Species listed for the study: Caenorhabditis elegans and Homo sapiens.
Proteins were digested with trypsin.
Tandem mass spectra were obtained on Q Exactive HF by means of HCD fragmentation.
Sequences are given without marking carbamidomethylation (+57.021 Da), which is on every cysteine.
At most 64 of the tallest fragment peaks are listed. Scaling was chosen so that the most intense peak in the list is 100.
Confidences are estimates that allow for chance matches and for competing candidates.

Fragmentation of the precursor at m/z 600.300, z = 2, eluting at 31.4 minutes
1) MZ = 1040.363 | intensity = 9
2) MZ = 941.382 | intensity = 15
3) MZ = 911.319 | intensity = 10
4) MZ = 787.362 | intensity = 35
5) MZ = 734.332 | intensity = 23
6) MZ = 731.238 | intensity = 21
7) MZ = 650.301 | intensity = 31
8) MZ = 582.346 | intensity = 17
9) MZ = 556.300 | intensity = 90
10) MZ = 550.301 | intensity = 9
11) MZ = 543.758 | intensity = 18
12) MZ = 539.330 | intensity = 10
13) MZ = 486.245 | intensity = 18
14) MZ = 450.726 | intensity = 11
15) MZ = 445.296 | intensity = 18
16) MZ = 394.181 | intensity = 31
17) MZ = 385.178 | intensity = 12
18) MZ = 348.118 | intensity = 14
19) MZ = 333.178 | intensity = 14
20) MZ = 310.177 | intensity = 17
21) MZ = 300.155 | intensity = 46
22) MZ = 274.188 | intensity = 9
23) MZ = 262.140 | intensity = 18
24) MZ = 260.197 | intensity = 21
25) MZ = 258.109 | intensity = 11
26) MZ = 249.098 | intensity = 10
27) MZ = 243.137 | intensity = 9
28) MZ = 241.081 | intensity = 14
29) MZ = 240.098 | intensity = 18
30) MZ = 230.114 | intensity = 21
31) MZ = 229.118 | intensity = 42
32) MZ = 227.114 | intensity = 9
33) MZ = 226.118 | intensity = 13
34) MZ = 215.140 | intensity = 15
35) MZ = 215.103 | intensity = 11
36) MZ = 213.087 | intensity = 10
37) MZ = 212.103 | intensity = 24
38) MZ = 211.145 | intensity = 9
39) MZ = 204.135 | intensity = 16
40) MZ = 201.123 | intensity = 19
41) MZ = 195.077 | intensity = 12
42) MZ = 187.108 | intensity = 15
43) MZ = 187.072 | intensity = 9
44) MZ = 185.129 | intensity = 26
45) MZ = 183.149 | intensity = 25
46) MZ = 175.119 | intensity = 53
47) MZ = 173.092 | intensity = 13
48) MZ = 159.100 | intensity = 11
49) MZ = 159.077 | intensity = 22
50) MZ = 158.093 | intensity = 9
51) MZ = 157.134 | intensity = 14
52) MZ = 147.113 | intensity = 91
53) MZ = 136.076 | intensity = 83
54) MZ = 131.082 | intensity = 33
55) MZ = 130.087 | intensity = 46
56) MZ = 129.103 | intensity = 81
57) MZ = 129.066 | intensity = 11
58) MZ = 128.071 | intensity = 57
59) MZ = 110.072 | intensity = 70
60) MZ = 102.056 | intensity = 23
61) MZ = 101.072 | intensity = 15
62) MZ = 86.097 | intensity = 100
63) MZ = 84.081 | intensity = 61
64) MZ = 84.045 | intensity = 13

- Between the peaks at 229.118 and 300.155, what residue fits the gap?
  The match is alanine (A): gap 71.037, residue mass 71.037.

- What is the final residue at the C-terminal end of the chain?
  It is lysine (K).

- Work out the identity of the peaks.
  y1+ +K = 147.113, y2+ +D = 262.140, y3+ +A = 333.178, y6+ +STE = 650.301, y7+ +H = 787.362, y7++ = 394.181, y8++ +L = 450.726, y9++ +A = 486.245, y10++ +D = 543.758, b2+ +LD = 229.118, b3+ +A = 300.155, b5+ +LH = 550.301, y1-H2O+ = 129.103, y1-NH3+ = 130.087, y7-H2O++ = 385.178, a2+ = 201.123, Imm-E-H2O = 84.045, Imm-K-NH3 = 84.081, Imm-L/I = 86.097, Imm-E = 102.056, Imm-H = 110.072

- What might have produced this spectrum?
  LDALHSTEADK (confidence 99%)

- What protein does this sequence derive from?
  Protein CLASP-2 (cls-2, P32744, Caenorhabditis elegans), residues 234 to 244.